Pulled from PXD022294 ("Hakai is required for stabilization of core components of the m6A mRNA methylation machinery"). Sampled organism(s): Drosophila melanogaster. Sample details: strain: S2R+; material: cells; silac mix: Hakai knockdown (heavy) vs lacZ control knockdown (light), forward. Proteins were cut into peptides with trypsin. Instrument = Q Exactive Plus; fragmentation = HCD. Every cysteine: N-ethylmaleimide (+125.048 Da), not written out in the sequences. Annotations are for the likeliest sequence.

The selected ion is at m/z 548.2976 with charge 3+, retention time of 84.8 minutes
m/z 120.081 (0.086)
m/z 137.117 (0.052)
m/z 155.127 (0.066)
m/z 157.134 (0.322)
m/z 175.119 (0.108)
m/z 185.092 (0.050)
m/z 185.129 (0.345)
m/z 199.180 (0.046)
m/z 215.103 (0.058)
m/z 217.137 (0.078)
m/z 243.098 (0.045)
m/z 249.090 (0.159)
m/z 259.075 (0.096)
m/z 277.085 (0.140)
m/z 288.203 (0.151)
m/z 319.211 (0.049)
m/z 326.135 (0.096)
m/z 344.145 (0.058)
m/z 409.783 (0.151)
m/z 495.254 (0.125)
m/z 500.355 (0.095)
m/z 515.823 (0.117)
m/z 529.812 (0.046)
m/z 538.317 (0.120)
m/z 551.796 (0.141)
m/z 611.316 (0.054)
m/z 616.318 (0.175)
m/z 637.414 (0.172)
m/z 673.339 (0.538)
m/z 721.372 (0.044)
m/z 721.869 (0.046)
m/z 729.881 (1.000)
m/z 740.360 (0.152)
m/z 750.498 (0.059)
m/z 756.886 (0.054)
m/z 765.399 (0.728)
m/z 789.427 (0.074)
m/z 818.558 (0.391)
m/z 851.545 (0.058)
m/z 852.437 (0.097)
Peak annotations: {"175.119": "y1", "288.203": "y2", "495.254": "y8(2+)", "551.796": "y9(2+)", "616.318": "y10(2+)", "673.339": "y11(2+)", "729.881": "y12(2+)", "765.399": "y13(2+)", "185.129": "b2", "721.372": "y12-NH3(2+)", "756.886": "y13-NH3(2+)", "157.134": "a2", "721.869": "y12-NH3(2+) isotope"}
Potential peptides:
  IALNEITAERDELR, very high
Error: +1.4 ppm
Intensity explained: 59%
Protein match: Golgin-84 (Golgin84, Q8SZ63)
Residues: 116-129